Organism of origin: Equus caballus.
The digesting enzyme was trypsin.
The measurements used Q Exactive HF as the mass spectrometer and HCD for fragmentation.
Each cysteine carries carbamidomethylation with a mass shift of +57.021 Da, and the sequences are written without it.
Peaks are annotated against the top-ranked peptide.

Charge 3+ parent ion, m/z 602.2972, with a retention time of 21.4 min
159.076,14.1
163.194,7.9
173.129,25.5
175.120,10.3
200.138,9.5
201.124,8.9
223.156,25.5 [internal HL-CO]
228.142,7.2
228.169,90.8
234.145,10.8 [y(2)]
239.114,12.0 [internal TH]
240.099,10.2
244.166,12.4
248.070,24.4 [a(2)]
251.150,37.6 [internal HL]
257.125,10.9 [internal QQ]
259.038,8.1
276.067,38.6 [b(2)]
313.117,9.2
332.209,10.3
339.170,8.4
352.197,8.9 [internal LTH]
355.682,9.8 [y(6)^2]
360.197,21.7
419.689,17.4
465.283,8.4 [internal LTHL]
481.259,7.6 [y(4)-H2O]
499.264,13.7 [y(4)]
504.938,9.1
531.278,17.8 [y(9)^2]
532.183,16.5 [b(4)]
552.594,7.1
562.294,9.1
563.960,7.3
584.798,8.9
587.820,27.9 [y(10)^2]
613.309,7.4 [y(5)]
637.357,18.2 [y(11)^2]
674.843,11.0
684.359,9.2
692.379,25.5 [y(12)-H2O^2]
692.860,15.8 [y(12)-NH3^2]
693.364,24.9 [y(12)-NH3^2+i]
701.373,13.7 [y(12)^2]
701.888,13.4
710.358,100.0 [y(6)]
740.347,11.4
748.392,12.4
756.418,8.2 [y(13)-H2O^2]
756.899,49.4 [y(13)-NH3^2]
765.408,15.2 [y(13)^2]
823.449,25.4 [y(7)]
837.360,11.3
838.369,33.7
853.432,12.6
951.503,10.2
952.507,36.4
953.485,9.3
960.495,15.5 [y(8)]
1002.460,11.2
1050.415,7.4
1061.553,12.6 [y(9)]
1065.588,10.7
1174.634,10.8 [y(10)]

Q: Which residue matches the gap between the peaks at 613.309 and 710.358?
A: The interval measures 97.049 and matches proline (P), residue mass 97.053.

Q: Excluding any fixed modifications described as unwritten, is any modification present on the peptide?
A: No, none.

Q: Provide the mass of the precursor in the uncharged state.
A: 1803.870 Da, where the mass equals 3 times (m/z − 1.00728).

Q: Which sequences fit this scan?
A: DCQQVLTHLPNHQSK
Estimated probability: 99%

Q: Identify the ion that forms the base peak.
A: The peak at m/z 710.358 is the ion y(6), which here means the last 6 residues (PNHQSK), charge 1+.

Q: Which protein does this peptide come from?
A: Tetratricopeptide repeat domain 39D (TTC39D, F6WXM7), residues 190 to 204.

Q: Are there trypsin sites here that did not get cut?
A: No.